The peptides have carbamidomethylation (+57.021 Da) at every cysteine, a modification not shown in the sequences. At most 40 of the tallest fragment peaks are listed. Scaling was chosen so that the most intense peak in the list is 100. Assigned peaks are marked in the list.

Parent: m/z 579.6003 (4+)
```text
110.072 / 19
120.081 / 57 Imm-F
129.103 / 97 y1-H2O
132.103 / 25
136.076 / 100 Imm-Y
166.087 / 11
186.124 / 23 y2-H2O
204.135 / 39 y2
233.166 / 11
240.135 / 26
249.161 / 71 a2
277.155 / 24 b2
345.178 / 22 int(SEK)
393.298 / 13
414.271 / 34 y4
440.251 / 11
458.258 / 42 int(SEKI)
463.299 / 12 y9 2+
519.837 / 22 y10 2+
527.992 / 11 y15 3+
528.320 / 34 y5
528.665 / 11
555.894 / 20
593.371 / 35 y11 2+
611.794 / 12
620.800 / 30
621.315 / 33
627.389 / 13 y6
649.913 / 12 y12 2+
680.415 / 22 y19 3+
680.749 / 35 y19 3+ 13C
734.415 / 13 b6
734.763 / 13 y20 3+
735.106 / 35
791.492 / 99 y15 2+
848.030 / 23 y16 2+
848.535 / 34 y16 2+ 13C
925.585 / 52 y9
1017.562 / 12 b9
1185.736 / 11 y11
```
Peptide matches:
* IYSEKIPSVLFLGKIVNPIGK, firm, 99%
Mods: none
Calculated mass: 2314.3664 Da
Precursor error: +2.4 ppm
Matched intensity: 79%
Backbone bonds with an ion: 12 of 20
Protein match: Serpin A12 (SERPINA12, Q8IW75)
Residues: 394-414
Neutral mass: 2314.372 Da

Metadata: Derived from Homo sapiens. Tandem mass spectra were obtained by HCD.